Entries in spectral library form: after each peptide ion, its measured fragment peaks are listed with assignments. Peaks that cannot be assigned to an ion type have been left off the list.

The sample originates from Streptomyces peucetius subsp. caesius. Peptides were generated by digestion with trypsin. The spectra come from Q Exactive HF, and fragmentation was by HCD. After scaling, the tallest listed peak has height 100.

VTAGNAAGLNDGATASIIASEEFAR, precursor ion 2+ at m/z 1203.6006
173.092=8% [internal TA]
175.119=28% [y1+]
183.113=8% [b2-H2O+]
201.124=11% [b2+]
243.109=24% [internal AGN]
246.157=11% [y2+]
254.151=9% [b3-H2O+]
314.146=24% [internal AGNA]
344.156=11% [internal TAGN]
393.225=23% [y3+]
426.197=20% [b5-NH3+]
496.251=15% [b6-H2O+]
497.236=25% [b6-NH3+]
514.261=16% [b6+]
522.267=31% [y4+]
567.285=8% [b7-H2O+]
568.273=18% [b7-NH3+]
625.297=8% [b8-NH3+]
651.310=18% [y5+]
738.341=55% [y6+]
755.405=11% [b9+]
809.380=100% [y7+]
922.464=76% [y8+]
1035.555=25% [y9+]
1122.583=60% [y10+]
1193.616=46% [y11+]
1294.664=71% [y12+]
1365.694=21% [y13+]
1422.721=84% [y14+]
1537.752=44% [y15+]
1634.773=18% [y16-NH3+]
1651.795=99% [y16+]
1764.890=22% [y17+]
1804.873=10% [y18-NH3+]
1821.905=88% [y18+]
Estimated confidence: secure

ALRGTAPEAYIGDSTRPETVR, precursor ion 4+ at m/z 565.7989
171.113=5% [internal IG]
175.119=23% [y1+]
185.129=3% [b2+]
199.108=14% [internal PE-CO]
227.102=17% [internal PE]
298.139=8% [internal APE]
334.198=8% [b7++]
375.237=8% [y3+]
398.718=7% [b8++]
434.236=8% [b9++]
473.260=48% [y8++]
499.300=10% [b5+]
530.770=8% [y9++]
542.341=15% [a6+]
550.277=5% [y10-H2O++]
559.284=100% [y10++]
570.337=44% [b6+]
601.332=22% [y5+]
615.827=46% [y11++]
697.360=27% [y12++]
732.881=21% [y13++]
768.433=10% [a8+]
788.392=4% [y14-H2O++]
796.435=34% [b8+]
867.470=38% [b9+]
928.475=5% [y8-NH3+]
1030.526=20% [b10+]
1100.537=7% [y10-NH3+]
Estimated confidence: secure

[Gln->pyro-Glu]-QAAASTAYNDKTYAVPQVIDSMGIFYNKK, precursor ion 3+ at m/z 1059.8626
226.119=100% [a3+]
254.113=14% [b3+]
297.155=17% [a4+]
325.150=35% [b4+]
325.188=51% [internal VPQ]
389.253=8% [y3+]
394.171=7% [b5-H2O+]
412.184=8% [b5+]
438.269=15% [internal PQVI]
495.221=8% [b6-H2O+]
552.315=13% [y4+]
553.298=15% [internal PQVID]
566.258=31% [b7-H2O+]
658.331=6% [y11++]
699.390=24% [y5+]
747.327=8% [b8+]
820.425=23% [y14++]
869.481=19% [y7+]
1000.522=9% [y8+]
1087.559=30% [y9+]
1187.539=17% [b12-H2O+]
1202.580=33% [y10+]
1205.549=16% [b12+]
1315.691=29% [y11+]
1414.718=17% [y12+]
1439.633=8% [b14+]
1538.697=9% [b15+]
1639.849=36% [y14+]
Estimated confidence: secure